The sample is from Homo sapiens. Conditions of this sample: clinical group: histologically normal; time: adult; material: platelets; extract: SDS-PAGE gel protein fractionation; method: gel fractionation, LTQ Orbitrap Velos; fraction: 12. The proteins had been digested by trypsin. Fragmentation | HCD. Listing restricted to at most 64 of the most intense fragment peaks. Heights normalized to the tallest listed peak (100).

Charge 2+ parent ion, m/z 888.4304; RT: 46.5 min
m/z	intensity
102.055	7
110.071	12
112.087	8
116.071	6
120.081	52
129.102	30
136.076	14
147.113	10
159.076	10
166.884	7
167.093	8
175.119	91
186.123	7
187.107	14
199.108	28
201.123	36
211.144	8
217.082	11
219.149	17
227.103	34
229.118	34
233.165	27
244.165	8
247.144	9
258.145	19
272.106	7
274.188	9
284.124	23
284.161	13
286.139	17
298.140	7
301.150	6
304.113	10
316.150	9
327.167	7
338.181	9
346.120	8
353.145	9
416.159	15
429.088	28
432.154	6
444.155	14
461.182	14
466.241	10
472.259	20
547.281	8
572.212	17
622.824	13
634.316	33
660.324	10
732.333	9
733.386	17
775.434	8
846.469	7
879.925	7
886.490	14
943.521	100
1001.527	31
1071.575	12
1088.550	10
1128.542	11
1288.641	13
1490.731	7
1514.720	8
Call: FLPEGC[+57.0215]QPLVSSAVDR picked at isotope +1 - 0.90
Modifications: carbamidomethylation on C6 | Chemical formula: C77H123N21O25S | Explained intensity: 46% | Cleavages seen: 9 of 15 | Protein: Trem-like transcript 1 protein (TREML1, Q86YW5) | Organism: Homo sapiens | Measured neutral mass: 1774.846 Da (M+1 peak)
What each peak is: y1 175.119 | y5 547.281 | y6 634.316 | y7 733.386 | y8 846.469 | y9 943.521 | y9(2+) 472.259 | y10 1071.575 | y12 1288.641 | y14 1514.720 | a2 233.165 | internal SAV 258.145 | internal PEG 284.124 | internal AVD 286.139 | internal GC[+57.0215]Q 346.120 | internal PEGC[+57.0215] 444.155 | internal PEGC[+57.0215]Q 572.212 | imm E 102.055 | imm R-NH3 112.087 | imm F 120.081